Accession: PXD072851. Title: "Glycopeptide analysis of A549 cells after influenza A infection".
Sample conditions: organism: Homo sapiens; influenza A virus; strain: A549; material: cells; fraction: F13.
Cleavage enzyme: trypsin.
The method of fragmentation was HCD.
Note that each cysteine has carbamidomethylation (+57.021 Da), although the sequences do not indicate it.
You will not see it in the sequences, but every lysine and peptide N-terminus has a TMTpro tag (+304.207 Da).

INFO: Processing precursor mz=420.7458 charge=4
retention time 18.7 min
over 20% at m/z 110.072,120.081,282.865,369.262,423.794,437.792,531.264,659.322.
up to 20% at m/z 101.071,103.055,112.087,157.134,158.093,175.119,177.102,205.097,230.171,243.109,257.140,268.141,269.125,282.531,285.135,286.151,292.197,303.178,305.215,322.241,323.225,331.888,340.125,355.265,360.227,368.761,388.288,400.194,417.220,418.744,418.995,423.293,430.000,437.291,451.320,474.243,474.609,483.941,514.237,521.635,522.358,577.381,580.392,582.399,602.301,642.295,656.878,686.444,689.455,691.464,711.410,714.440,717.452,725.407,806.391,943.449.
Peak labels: {"175.119": "y(1)+ +R", "303.178": "y(2)+ +Q", "417.220": "y(3)+ +N", "474.243": "y(4)+ +G", "531.264": "y(5)+ +G", "602.301": "y(6)+ +A", "659.322": "y(7)+ +G", "806.391": "y(8)+ +F", "943.449": "y(9)+ +H", "369.262": "b(1)++ +K", "437.792": "b(2)++ +H", "292.197": "b(2)+++", "360.227": "b(4)+++ +FG", "158.093": "y(1)-NH3+", "286.151": "y(2)-NH3+", "400.194": "y(3)-NH3+", "514.237": "y(5)-NH3+", "642.295": "y(7)-NH3+", "177.102": "int(FG-CO)", "205.097": "int(FG)", "243.109": "int(NQ)", "257.140": "int(HF-CO)", "285.135": "int(HF)", "101.071": "Q immonium", "110.072": "H immonium", "112.087": "R-NH3 immonium", "120.081": "F immonium", "305.215": "intact tag"}
First choice: KHFGAGGNQR - 99%
Elemental formula: C61[13C]14H120N20[15N]4O19
Theoretical neutral mass: 1678.9513 Da
Explained intensity: 71%
Source protein: Vacuolar protein sorting-associated protein 35 (VPS35, Q96QK1)
Protein positions: 515-524
Protein's organism: Homo sapiens
Precursor neutral mass: 1678.954 Da